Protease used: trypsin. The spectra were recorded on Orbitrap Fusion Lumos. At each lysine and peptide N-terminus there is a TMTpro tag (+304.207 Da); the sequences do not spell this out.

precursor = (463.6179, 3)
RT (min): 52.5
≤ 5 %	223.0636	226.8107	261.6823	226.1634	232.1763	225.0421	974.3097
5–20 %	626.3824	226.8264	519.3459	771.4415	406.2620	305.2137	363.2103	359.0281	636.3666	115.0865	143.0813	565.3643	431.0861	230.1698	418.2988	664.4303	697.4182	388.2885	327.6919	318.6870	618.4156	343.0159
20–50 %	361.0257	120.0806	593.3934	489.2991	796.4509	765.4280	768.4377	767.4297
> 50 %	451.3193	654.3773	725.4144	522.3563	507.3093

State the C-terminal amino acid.
Lysine, written K.

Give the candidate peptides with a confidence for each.
TTFAAAAK
Confidence in the match: 99%
Other possibilities: -

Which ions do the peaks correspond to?
115.0865 -> int AA-CO, 120.0806 -> Imm-F, 143.0813 -> int AA, 226.1634 -> y(1)++, 261.6823 -> y(2)++, 305.2137 -> tag ion, 406.2620 -> b(1)+, 451.3193 -> y(1)+, 489.2991 -> b(2)-H2O+, 507.3093 -> b(2)+, 522.3563 -> y(2)+, 593.3934 -> y(3)+, 626.3824 -> a(3)+, 636.3666 -> b(3)-H2O+, 654.3773 -> b(3)+, 664.4303 -> y(4)+, 697.4182 -> a(4)+, 725.4144 -> b(4)+, 796.4509 -> b(5)+

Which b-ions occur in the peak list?
b1, b2, b3, b4 and b5.

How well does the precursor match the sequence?
theoretical_mz=463.6180; error=-0.1 ppm.

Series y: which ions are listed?
y1, y2, y3 and y4.